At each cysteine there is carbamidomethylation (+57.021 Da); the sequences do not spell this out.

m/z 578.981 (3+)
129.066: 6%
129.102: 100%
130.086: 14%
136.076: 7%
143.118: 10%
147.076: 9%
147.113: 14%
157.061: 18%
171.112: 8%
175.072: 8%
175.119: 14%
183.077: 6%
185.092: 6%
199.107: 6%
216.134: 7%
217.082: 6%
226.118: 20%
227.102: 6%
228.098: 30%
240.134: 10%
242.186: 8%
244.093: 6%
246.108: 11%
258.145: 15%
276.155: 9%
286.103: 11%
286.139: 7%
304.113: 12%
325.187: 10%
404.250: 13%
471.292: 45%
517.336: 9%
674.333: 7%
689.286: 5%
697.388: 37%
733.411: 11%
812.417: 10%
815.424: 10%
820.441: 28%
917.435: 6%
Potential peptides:
1. SKDKLDQVSSEIKEK picked at isotope +1	probable
Formula: C73H128N20O28; Theoretical neutral mass: 1732.9207 Da; Species: Homo sapiens
Peak identities: 129.10 [y1-H2O], 130.09 [y1-NH3], 147.11 [y1], 199.11 [b2-NH3], 216.13 [b2], 258.15 [y2-H2O], 276.16 [y2], 286.10 [int(SSE-H2O)], 304.11 [int(SSE)], 404.25 [y3], 517.34 [y4], 733.41 [y6], 815.42 [b7], 820.44 [y7]

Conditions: Source species: Homo sapiens. Sample conditions: material: colon mucosa biopsy; clinical group: rheumatoid arthritis, gastrointestinal healthy; method: label-free LC-MS/MS, Q Exactive Plus, positive DDA. Protein digestion was performed with trypsin. Tandem mass spectra were obtained by HCD.